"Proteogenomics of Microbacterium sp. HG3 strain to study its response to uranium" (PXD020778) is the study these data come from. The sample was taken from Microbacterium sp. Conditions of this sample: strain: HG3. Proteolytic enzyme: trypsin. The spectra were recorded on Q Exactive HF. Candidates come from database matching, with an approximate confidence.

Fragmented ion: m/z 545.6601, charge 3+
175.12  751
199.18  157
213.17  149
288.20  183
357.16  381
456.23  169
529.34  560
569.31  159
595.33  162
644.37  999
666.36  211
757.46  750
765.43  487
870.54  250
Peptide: LPVPGMAVLLDQLLR (prob. 0.80) / IPVPGMAVLLDQLLR (prob. 0.15)
Labelled peaks (top candidate): y5 644.37, y1 175.12, y6 757.46, y4 529.34, b8 765.43, y7 870.54, b7 666.36, y2 288.20, internal PGMAV 456.23, b6 595.33, internal PGMAVL 569.31